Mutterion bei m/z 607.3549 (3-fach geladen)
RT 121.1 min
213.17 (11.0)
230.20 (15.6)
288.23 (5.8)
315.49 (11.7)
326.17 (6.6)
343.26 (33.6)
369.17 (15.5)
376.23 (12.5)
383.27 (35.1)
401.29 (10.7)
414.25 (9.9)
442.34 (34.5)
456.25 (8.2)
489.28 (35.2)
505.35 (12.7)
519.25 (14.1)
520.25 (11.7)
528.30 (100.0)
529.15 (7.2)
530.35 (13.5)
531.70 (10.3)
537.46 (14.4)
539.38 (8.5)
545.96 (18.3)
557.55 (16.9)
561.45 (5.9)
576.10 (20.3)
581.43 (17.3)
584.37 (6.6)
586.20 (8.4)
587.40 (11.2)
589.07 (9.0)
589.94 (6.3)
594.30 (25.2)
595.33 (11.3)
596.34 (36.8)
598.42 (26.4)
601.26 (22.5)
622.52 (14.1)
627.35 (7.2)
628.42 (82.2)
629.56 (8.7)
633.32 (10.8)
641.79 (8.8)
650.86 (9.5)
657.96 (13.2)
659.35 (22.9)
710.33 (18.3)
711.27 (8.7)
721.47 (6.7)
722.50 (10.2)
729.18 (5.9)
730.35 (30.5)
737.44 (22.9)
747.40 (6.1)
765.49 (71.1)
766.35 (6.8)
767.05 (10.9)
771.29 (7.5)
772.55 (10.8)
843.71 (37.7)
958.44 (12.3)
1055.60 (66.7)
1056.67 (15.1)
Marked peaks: 288.23 [y(2) +LR] | 401.29 [y(3) +L] | 530.35 [y(4) +E] | 659.35 [y(5) +E] | 730.35 [y(6) +A] | 958.44 [y(8) +DL] | 1055.60 [y(9) +P] | 528.30 [y(9) 2+] | 343.26 [b(1) +(+229.16)-L] | 456.25 [b(2) +L] | 628.42 [b(4) +TA] | 765.49 [b(5) +H] | 489.28 [b(7) 2+ +PD] | 545.96 [b(8) 2+ +L] | 581.43 [b(9) 2+ +A] | 710.33 [b(11) 2+ +EE] | 767.05 [b(12) 2+ +L] | 539.38 [b(3)-H2O] | 747.40 [b(5)-H2O] | 383.27 [y(3)-H2O or b(5) 2+] | 629.56 [b(4) isotope] | 766.35 [b(5) isotope] | 1056.67 [y(9) isotope]
Rank 1: (+229.16)-LLTAHPDLAEELLR [very strong, 99%]
Monoisotopic mass: 1819.0406 Da | Precursor error: +1.2 ppm | Share of listed intensity explained: 53% | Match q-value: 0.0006 | Protein match: Vacuolar protein 8 (PAPYR_10030, A0ABQ8UB15) | Location: 214-227 | Stretches of unproven order: T3-A4, L13-R14

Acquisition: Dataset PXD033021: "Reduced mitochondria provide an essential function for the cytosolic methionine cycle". Sample species: Paratrimastix pyriformis. The sample: material: cells; tmt channels: differential centrifugation subcellular fractions (LOPIT). Enzyme used for proteolysis: trypsin. The spectra come from Orbitrap Fusion, and fragmentation was by CID. Fragment tolerance: 0.5 m/z.